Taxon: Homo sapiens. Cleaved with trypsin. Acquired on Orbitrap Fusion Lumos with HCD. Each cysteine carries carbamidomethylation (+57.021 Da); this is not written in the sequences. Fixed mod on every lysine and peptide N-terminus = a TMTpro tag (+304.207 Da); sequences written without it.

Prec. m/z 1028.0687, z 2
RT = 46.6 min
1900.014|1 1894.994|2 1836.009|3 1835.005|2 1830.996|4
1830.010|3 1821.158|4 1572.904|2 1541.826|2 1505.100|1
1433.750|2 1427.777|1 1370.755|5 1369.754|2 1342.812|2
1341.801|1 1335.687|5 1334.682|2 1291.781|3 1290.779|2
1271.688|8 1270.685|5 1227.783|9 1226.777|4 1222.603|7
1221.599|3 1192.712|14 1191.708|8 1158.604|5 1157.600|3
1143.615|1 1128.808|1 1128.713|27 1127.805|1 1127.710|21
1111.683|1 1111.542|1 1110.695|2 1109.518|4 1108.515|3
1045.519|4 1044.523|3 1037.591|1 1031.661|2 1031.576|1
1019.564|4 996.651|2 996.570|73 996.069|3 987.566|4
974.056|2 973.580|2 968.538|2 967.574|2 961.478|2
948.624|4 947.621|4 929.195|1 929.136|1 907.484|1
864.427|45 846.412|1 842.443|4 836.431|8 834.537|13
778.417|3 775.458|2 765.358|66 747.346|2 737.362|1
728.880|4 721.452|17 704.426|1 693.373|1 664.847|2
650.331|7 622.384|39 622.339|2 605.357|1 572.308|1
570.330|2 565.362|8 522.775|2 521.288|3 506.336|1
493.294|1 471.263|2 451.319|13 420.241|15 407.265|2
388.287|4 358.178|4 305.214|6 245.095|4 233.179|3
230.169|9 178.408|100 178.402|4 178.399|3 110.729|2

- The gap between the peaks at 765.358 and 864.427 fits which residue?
  They sit 99.069 apart, and that matches valine (V) (residue mass 99.068).

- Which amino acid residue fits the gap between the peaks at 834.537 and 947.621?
  For a gap of 113.084, the match is leucine or isoleucine (L/I), with residue mass 113.084.

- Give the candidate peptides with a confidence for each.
  #1 DTEDVPM[+15.9949]ILVGNK (near certain, 99%)

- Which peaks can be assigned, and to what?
  intact tag (305.214), internal PM[+15.9949]I (358.178), b1 (420.241), y1 (451.319), internal PM[+15.9949]IL (471.263), a2 (493.294), b2 (521.288), y2 (565.362), internal PM[+15.9949]ILV (570.330), y3-NH3 (605.357), a3 (622.339), y3 (622.384), b3 (650.331), y4-NH3 (704.426), y4 (721.452), a4 (737.362), b4-H2O (747.346), b4 (765.358), y5 (834.537), a5 (836.431), b5-H2O (846.412), b5 (864.427), y6 (947.621), y6 iso1 (948.624), b6 (961.478), parent-CH4SO^2+ (996.069), b7-CH4SO (1044.523), b7-CH4SO iso1 (1045.519), b7 (1108.515), y8-CH4SO (1127.710), y8-CH4SO iso1 (1128.713), b8-CH4SO (1157.600), y8 (1191.708), b8 (1221.599), y9-CH4SO (1226.777), b9-CH4SO (1270.685), y9 (1290.779), y9 iso1 (1291.781), b9 (1334.682), y10-CH4SO (1341.801), y10-CH4SO iso1 (1342.812), b10-CH4SO (1369.754), b10 (1433.750)